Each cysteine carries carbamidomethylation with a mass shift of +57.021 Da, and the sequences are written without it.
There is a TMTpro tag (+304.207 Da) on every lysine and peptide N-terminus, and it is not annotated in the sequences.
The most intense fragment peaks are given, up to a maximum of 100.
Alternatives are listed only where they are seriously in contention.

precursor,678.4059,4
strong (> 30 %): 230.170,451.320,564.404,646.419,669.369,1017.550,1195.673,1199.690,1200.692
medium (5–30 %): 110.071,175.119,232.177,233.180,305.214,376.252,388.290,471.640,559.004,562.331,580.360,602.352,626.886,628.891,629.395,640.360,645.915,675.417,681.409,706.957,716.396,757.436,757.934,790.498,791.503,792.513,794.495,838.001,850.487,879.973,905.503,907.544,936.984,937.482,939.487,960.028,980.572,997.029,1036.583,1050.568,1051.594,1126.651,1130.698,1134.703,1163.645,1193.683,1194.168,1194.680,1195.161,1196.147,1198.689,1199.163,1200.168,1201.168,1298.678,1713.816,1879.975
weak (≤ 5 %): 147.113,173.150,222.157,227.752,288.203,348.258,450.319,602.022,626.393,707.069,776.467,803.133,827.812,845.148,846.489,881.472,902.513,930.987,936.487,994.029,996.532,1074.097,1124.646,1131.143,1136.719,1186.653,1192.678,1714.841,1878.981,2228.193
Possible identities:
* KKQDFDEDDILK: high, 90%
Modified residues: only the fixed ones | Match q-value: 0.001 | Protein match: Eukaryotic translation initiation factor 5B (EIF5B, O60841) | Protein positions: 49-60 | Organism: Homo sapiens | Measured neutral mass: 2709.594 Da
Interpreted peaks: 305.21: tag ion; 451.32: y1; 471.64: b4³⁺; 559.00: b6³⁺; 564.40: y2; 602.02: b7³⁺; 602.35: b7³⁺ isotope; 640.36: b8³⁺; 706.96: b4²⁺; 716.40: b10³⁺; 792.51: y4; 838.00: b6²⁺; 907.54: y5; 960.03: b8²⁺; 1017.55: b9²⁺; 1036.58: y6; 1074.10: b10²⁺; 1298.68: y8

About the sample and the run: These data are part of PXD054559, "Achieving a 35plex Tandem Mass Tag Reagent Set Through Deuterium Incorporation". The sample was taken from Homo sapiens. The sample: material: cells. For digestion, trypsin was used. Fragmentation by HCD.